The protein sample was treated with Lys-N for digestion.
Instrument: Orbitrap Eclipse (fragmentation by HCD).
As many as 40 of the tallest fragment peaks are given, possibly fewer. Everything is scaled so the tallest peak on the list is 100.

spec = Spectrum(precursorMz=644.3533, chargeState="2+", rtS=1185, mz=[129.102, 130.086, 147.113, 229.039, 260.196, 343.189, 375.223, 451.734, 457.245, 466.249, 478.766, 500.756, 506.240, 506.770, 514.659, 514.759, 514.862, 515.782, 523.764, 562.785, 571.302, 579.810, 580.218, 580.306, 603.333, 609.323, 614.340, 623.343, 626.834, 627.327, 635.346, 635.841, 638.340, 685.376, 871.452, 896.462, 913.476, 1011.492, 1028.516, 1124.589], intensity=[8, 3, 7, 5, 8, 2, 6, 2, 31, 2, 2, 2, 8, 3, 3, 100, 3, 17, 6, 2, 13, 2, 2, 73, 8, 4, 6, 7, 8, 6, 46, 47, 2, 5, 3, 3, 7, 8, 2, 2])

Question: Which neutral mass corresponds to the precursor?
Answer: 1286.692 Da, which is the difference m/z − 1.00728 multiplied by 2.

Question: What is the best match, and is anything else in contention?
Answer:
* KERRDLDDLK, confident

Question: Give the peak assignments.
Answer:
y(1)-H2O: 129.102
y(1)-NH3: 130.086
y(1): 147.113
y(2): 260.196
b(5)^2+: 343.189
y(3): 375.223
b(7)^2+: 457.245
b(8)-NH3^2+: 506.240
b(8)^2+: 514.759
y(8)^2+: 515.782
b(9)-NH3^2+: 562.785
b(9)^2+: 571.302
y(9)^2+: 580.306
y(5): 603.333
precursor-H2O^2+: 635.346
precursor-NH3^2+: 635.841
b(5): 685.376
b(7)-NH3: 896.462
b(7): 913.476
b(8)-NH3: 1011.492
b(8): 1028.516